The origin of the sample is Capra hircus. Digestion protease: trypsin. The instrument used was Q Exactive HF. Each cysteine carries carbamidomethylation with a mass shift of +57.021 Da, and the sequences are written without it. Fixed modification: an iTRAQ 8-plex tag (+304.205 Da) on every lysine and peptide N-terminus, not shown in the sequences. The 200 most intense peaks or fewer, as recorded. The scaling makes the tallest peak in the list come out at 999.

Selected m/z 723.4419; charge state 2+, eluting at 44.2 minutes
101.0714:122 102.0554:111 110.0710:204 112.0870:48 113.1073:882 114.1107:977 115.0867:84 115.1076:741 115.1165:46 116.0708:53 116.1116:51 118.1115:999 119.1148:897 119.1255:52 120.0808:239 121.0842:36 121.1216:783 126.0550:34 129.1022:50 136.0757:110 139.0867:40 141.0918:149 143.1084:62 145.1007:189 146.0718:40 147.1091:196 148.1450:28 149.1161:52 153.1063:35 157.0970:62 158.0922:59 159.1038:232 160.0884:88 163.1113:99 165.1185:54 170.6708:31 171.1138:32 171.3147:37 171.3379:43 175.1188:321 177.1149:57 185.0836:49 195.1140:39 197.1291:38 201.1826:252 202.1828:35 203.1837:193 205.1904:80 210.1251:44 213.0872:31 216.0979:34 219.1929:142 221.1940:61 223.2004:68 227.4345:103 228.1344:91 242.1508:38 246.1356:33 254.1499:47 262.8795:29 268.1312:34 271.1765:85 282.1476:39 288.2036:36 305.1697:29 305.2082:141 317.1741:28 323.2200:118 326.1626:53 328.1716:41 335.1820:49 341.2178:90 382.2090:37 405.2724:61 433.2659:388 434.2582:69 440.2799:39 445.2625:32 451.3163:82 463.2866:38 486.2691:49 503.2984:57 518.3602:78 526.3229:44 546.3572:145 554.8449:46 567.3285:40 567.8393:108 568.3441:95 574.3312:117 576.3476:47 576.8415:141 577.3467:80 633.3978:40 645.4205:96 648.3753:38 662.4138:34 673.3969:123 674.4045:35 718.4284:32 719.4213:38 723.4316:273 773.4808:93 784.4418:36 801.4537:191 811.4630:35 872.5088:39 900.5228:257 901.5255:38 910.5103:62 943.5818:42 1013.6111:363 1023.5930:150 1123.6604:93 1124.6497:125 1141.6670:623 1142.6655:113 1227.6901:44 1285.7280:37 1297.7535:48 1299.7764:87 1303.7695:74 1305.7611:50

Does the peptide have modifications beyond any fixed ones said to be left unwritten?
No.

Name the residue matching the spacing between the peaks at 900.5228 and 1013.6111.
The gap amounts to 113.0883; the matching residue is leucine or isoleucine (L/I) at residue mass 113.0841.

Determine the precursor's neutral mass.
Neutral mass = 2 × (m/z − 1.00728) = 1444.869 Da.

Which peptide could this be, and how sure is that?
QLVQVASQLR, 0.99

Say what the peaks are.
y1 (175.1188) | y2 (288.2036) | y4 (503.2984) | y5 (574.3312) | y6 (673.3969) | y7 (801.4537) | y8 (900.5228) | y9 (1013.6111) | b1 (433.2659) | b2 (546.3572) | b3 (645.4205) | b4 (773.4808) | b6 (943.5818) | y1-17 (158.0922) | y2-17 (271.1765) | y4-17 (486.2691) | y7-17 (784.4418) | b8-17 (1141.6670) | a1 (405.2724) | a2 (518.3602) | int. LVQ (341.2178) | immonium Q (101.0714) | immonium R-17 (112.0870) | reporter ion (113.1073) | reporter ion (114.1107) | reporter ion (115.1076) | reporter ion (115.1165) | reporter ion (116.1116) | reporter ion (118.1115) | reporter ion (119.1148) | reporter ion (121.1216) | y6 isotope (674.4045) | y8 isotope (901.5255) | b8-17 isotope (1142.6655)

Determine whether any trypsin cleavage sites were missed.
No missed cleavages.

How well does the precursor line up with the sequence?
Since the calculated m/z is 723.4407, the error works out to +1.6 ppm.

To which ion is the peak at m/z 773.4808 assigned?
The signal at m/z 773.4808 is annotated b4: the first 4 residues (QLVQ), charge 1+.

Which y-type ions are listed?
y1, y2, y4, y5, y6, y7, y8 and y9.